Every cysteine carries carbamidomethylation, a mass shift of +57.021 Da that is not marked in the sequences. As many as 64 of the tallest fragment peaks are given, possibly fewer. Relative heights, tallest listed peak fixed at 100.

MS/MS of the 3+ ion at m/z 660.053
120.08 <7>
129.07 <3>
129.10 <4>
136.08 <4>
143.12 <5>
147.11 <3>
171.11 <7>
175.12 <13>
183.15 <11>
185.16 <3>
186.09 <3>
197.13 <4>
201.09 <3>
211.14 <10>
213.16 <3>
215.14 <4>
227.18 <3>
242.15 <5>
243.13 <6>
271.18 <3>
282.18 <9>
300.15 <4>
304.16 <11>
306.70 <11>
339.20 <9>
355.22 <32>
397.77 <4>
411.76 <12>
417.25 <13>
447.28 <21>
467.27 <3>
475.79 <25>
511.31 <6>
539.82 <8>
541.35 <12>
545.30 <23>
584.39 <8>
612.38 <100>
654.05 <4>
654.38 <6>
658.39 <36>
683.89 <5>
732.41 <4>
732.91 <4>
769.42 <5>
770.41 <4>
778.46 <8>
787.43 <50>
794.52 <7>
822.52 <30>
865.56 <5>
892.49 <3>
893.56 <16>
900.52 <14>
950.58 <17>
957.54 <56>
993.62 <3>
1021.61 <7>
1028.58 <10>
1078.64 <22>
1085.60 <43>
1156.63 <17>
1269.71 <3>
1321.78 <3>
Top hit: RALSLAPLAGAGLELQLER (confidence 0.99)
Elemental formula: C87H152N26O26 | Matched intensity: 92% | Measured neutral mass: 1977.137 Da
Marked peaks:
* 129.07 = int AG
* 143.12 = int GL-CO
* 171.11 = int GL
* 175.12 = y1
* 183.15 = int PL-CO
* 186.09 = int GAG
* 211.14 = int PL
* 215.14 = int LE-CO
* 242.15 = int LQ
* 243.13 = int LE
* 271.18 = b5(2+)
* 282.18 = int LAP
* 300.15 = int GLE
* 304.16 = y2
* 306.70 = b6(2+)
* 339.20 = int PLAG
* 355.22 = b7(2+)
* 411.76 = b8(2+)
* 417.25 = y3
* 447.28 = b9(2+)
* 475.79 = b10(2+)
* 511.31 = b11(2+)
* 539.82 = b12(2+)
* 541.35 = b5
* 545.30 = y4
* 584.39 = a6
* 612.38 = b6
* 654.05 = p-H2O(3+)
* 654.38 = p-NH3(3+)
* 658.39 = y5
* 683.89 = y13(2+)
* 769.42 = y6-H2O
* 787.43 = y6
* 794.52 = a8
* 822.52 = b8
* 865.56 = a9
* 893.56 = b9
* 900.52 = y7
* 950.58 = b10
* 957.54 = y8
* 993.62 = a11
* 1021.61 = b11
* 1028.58 = y9
* 1078.64 = b12
* 1085.60 = y10
* 1156.63 = y11
* 1269.71 = y12

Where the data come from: Sample details: run type: standard. The experiment used HCD for fragmentation. Origin: chemical peptide synthesis.